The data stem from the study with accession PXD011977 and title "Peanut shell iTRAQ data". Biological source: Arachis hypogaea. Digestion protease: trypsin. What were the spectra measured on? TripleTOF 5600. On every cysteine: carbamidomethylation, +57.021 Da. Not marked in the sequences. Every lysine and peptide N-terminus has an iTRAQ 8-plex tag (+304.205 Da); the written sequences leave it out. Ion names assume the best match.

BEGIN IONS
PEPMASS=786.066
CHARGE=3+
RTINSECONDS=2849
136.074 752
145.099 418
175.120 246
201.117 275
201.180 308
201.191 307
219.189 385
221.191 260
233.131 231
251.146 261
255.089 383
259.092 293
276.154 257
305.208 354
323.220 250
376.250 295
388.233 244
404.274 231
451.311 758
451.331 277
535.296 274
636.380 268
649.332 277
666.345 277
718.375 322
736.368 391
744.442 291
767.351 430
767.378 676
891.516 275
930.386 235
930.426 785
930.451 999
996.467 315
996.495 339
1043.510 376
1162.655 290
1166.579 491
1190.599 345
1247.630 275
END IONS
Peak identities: [(175.120, "y1 +R"), (767.378, "y6"), (930.426, "y7 +Y"), (1043.510, "y8 +I"), (1190.599, "y9 +F"), (1247.630, "y10 +G"), (535.296, "b2 +TE"), (736.368, "b4 +NS"), (996.495, "b6 +PY"), (1166.579, "b8 +LG"), (718.375, "b4-H2O"), (136.074, "immonium Y")]
Best candidate: TENSPYLGFIYTSFQER, high, 99%
Modified residues: only the fixed ones
Formula: C101[13C]7H158N25[15N]O33
Theoretical neutral mass: 2355.1690 Da
Explained intensity: 36%
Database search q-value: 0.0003